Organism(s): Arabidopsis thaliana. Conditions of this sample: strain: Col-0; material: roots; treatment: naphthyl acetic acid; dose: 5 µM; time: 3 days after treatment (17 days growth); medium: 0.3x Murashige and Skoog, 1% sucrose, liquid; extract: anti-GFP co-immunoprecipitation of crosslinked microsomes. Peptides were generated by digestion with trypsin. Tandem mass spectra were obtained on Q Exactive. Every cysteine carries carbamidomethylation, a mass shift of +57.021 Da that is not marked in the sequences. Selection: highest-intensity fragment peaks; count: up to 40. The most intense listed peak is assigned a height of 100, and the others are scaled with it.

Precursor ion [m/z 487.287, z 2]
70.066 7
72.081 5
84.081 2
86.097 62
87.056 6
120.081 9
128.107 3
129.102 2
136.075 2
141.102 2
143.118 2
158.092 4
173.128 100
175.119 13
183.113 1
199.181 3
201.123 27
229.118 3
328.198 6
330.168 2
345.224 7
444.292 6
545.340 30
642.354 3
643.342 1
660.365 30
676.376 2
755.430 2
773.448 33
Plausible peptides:
1. SLLDTVGLR (99%)
Modified residues: none
Elemental formula: C42H76N12O14
Explained intensity: 90%
Backbone bonds with an ion: 6 of 8
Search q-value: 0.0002
Stretches of unproven order: S1-L2, G7-L8
Peaks accounted for: 175.119: y(1), 345.224: y(3), 444.292: y(4), 545.340: y(5), 660.365: y(6), 773.448: y(7), 201.123: b(2), 158.092: y(1)-NH3, 328.198: y(3)-NH3, 642.354: y(6)-H2O, 643.342: y(6)-NH3, 755.430: y(7)-H2O, 183.113: b(2)-H2O, 173.128: a(2), 229.118: internal LD, 330.168: internal LDT, 72.081: V immonium, 86.097: L/I immonium